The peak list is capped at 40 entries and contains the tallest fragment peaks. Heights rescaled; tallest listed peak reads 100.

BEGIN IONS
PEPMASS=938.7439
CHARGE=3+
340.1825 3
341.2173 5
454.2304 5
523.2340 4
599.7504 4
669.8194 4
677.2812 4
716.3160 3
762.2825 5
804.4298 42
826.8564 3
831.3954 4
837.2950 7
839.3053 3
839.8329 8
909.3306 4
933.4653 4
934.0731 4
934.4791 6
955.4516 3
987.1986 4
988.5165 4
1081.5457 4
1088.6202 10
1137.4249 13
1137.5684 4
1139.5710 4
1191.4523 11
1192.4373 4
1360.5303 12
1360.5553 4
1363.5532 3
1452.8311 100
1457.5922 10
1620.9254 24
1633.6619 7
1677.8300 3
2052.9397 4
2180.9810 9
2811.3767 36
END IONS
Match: NMNC[+57.0215]IEM[+15.9949]GGNPLENSGFEPGAFDGLK (85%)
PTMs: carbamidomethylation on C4 and oxidation on M7; Elemental formula: C118H180N32O42S3; Intensity explained: 23%; Bonds covered: 7 of 25; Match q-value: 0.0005
Labelled peaks: 804.4298: y8, 933.4653: y9, 1137.5684: y11, 669.8194: y13++, 1677.8300: y16, 2052.9397: y20, 762.2825: b6, 909.3306: b7, 1137.4249: b10, 454.2304: internal-NPLE

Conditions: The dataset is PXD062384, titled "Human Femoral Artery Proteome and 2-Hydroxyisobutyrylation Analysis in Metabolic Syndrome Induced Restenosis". Sample: Homo sapiens. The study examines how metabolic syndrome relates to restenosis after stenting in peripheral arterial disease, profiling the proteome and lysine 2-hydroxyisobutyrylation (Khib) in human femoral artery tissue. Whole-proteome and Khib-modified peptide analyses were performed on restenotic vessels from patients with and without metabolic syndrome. The proteins had been digested by trypsin. The experiment used timsTOF Pro as its mass spectrometer. Fragments with a clear isotope pattern were recalculated as singly charged ions.